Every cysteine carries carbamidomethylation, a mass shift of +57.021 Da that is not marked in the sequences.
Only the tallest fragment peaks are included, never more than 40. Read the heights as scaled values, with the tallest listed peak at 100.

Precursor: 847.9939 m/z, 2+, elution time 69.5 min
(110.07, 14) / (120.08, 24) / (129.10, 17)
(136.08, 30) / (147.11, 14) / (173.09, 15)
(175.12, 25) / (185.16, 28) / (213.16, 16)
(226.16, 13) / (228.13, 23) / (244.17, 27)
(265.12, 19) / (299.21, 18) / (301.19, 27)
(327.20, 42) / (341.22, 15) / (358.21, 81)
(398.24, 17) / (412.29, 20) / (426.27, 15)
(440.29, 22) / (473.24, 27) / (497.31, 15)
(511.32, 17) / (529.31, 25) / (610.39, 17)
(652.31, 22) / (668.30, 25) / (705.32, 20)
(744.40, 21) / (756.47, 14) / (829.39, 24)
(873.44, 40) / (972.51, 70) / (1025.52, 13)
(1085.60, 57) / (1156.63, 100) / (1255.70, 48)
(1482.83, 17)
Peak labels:
175.12 → y_1 +R
529.31 → y_5
744.40 → y_7 +NT
873.44 → y_8 +E
972.51 → y_9 +V
1085.60 → y_10 +I
1156.63 → y_11 +A
1255.70 → y_12 +V
1482.83 → y_15 +GGL
213.16 → b_2 +IV
327.20 → b_4 +GG
440.29 → b_5 +L
610.39 → b_7 +VA
358.21 → y_3-NH3
185.16 → a_2
299.21 → a_4
412.29 → a_5
228.13 → int. GGL
341.22 → int. GLVA
What it could be:
* IVGGLVAIVENTPGVTR [0.99]
Mods: none
Theoretical neutral mass: 1693.9727 Da
Mass error: +0.3 ppm
Explained intensity: 63%
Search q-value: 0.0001
Protein match: GTPase Der (der, A0A857DK78)
Residues: 23-39
Precursor neutral mass: 1693.973 Da
Order taken from the database: I1-V2, N11-T12, P13-T16

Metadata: The sample material stems from Dehalobacter restrictus. Protein digestion was performed with trypsin. Fragmentation was carried out by HCD, with Orbitrap Exploris 480 as the instrument.